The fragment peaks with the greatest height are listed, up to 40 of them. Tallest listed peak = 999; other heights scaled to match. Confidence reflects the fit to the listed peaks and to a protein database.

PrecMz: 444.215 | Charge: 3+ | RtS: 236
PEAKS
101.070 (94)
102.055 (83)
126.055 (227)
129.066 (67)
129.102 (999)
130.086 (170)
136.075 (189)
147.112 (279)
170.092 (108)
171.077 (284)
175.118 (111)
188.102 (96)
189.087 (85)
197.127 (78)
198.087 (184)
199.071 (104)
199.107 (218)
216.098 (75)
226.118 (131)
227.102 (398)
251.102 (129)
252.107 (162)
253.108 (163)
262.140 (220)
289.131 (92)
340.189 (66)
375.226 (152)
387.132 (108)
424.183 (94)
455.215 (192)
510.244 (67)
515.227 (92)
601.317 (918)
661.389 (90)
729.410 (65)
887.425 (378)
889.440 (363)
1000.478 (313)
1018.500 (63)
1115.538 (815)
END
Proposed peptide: QSPEC[Carbamidomethyl]KPEIDK
Probability correct: 99%
PTMs: carbamidomethylation on C5
Elemental formula: C55H91N15O21S
Precursor neutral mass: 1329.623 Da
Residues whose order the peaks leave open: Q1-S2, P7-E8
Explained peaks: 101.070 a1, 102.055 immonium E, 129.102 y1-H2O, 130.086 y1-NH3, 147.112 y1, 188.102 a2, 198.087 b2-H2O, 199.071 b2-NH3, 199.107 internal-PE-CO, 216.098 b2, 227.102 internal-PE, 262.140 y2, 289.131 internal-C[Carbamidomethyl]K, 340.189 internal-PEI, 375.226 y3, 387.132 internal-PEC[Carbamidomethyl], 424.183 b4-H2O, 455.215 internal-PEID, 515.227 internal-PEC[Carbamidomethyl]K, 601.317 y5, 729.410 y6, 889.440 y7, 1000.478 y8-H2O, 1018.500 y8, 1115.538 y9

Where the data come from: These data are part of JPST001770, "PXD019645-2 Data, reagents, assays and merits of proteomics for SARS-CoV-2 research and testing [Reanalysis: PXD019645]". The peptides come from proteins digested with trypsin. Instrument: Orbitrap Fusion Lumos.